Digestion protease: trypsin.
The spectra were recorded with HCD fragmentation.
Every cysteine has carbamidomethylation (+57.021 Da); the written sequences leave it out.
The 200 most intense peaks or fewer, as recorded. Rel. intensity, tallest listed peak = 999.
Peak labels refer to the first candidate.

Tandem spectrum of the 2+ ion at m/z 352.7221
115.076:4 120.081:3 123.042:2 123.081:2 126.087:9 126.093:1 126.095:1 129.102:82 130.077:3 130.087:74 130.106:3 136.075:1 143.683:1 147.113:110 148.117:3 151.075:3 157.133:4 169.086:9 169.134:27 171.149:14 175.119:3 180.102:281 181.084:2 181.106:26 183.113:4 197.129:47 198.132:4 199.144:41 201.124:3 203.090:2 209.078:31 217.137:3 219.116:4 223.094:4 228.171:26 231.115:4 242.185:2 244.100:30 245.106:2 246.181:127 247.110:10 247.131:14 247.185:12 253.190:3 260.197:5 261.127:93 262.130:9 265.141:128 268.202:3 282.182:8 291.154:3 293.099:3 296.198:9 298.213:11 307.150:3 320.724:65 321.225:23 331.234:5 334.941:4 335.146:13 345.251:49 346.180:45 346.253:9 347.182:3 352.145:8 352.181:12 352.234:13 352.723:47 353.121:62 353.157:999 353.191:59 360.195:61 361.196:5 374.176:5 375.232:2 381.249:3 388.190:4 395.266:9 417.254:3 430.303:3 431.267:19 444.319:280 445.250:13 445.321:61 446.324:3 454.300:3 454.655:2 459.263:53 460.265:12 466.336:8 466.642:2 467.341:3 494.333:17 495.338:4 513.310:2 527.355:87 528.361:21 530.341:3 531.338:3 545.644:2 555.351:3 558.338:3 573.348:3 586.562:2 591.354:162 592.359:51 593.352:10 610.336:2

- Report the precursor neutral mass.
  703.430 Da, the result of (m/z minus 1.00728) times 2.

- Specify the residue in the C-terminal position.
  It is lysine (K).

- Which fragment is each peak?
  444.319 [y4], 591.354 [y5], 246.181 [y2], 147.113 [y1], 261.127 [b2], 527.355 [y5-CH4SO], 129.102 [y1-H2O], 130.087 [y1-NH3], 320.724 [p-CH4SO 2+], 360.195 [b3], 445.321 [y4 isotope], 459.263 [b4], 592.359 [y5 isotope], 345.251 [y3], 197.129 [b2-CH4SO], 352.723 [p 2+], 346.180 [int(M(ox)VV)], 199.144 [int(VV)], 228.171 [y2-H2O], 321.225 [p-CH4SO 2+ isotope], 528.361 [y5-CH4SO isotope], 431.267 [a4], 494.333 [b5-CH4SO], 171.149 [int(VV-CO)], 445.250 [int(M(ox)VVV)], 460.265 [b4 isotope], 247.185 [y2 isotope], 298.213 [int(VVV)], 247.110 [int(M(ox)V)], 346.253 [y3 isotope], 262.130 [b2 isotope], 296.198 [b3-CH4SO], 395.266 [b4-CH4SO], 361.196 [b3 isotope], 219.116 [int(M(ox)V-CO)], 198.132 [b2-CH4SO isotope], 495.338 [b5-CH4SO isotope], 148.117 [y1 isotope], 347.182 [int(M(ox)VV) isotope], 130.106 [y1-H2O isotope], 558.338 [b5], 530.341 [a5], 446.324 [y4 2nd isotope]

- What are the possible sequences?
  LM(ox)VVVK - 99%

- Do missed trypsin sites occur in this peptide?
  The peptide contains none.

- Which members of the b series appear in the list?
  b2, b3, b4 and b5.